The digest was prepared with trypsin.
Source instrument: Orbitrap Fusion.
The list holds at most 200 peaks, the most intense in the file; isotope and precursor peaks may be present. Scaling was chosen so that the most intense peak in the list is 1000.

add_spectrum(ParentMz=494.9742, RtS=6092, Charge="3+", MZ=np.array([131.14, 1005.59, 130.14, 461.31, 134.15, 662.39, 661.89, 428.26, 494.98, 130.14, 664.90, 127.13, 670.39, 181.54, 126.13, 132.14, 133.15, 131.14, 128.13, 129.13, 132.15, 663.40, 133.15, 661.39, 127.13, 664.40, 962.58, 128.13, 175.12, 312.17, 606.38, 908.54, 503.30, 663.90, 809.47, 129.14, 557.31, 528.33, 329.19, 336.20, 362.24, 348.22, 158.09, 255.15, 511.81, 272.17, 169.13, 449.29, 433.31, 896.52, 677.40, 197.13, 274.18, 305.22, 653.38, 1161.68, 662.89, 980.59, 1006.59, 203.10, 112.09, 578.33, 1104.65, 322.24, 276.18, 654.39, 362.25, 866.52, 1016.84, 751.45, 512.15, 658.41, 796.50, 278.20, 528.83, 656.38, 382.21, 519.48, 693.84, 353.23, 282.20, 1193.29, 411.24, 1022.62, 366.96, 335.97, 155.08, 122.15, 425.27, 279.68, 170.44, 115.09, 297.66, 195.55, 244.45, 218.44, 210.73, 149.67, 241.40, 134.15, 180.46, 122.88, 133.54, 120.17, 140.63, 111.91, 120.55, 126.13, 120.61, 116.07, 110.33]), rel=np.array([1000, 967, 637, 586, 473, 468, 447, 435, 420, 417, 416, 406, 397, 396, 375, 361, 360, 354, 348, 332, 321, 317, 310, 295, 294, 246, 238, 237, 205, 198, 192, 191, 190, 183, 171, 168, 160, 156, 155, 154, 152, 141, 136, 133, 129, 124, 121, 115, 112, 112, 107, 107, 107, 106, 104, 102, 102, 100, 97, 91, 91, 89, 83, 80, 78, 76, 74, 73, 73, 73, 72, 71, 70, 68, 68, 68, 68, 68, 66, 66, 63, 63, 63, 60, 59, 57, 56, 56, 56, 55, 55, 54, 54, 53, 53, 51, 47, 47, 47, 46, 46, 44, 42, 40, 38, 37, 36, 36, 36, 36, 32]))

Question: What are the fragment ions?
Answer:
ion	m/z
y1+ +R	175.12
y2+ +P	272.17
y3+ +G	329.19
y4+ +V	428.26
y5+ +E	557.31
y6+ +L	670.39
y9+ +PVR	1022.62
y9++	511.81
b1+ +[+304.2071]-G	362.24
b2+ +V	461.31
b7++	528.33
b9++ +VG	606.38
y1-NH3+	158.09
y2-NH3+	255.15
y3-NH3+	312.17
y4-NH3+	411.24
y7-NH3+	809.47
y8-NH3+	908.54
y9-NH3+	1005.59
y9-NH3++	503.30
y10-NH3+	1104.65
b5-NH3+	796.50
a2+	433.31
prec+++	494.98
int(GP)	155.08
int(VP-CO)	169.13
int(VP)	197.13
int(PVR)	353.23
imm R-NH3	112.09
cleaved tag	305.22
tag reporter	126.13
tag reporter	126.13
tag reporter	127.13
tag reporter	127.13
tag reporter	128.13
tag reporter	128.13
tag reporter	129.13
tag reporter	129.14
tag reporter	130.14
tag reporter	130.14
tag reporter	131.14
tag reporter	131.14
tag reporter	132.14
tag reporter	132.15
tag reporter	133.15
tag reporter	133.15
tag reporter	134.15
tag reporter	134.15
b7++ iso1	528.83
y9-NH3+ iso1	1006.59

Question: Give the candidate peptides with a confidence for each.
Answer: [+304.2071]-GVPVRLEVGPR
Reliability: confident

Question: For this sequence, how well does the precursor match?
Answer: Theoretical m/z = 494.9740, thus error = +0.3 ppm.

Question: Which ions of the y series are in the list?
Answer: y1, y2, y3, y4, y5, y6 and y9.

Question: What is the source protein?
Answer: Bifunctional glutamate/proline--tRNA ligase (Eprs1, Q8CGC7), residues 1362 to 1372.

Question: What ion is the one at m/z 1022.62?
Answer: m/z 1022.62 is labelled y9+, which refers to the last 9 residues (PVRLEVGPR), charge 1+.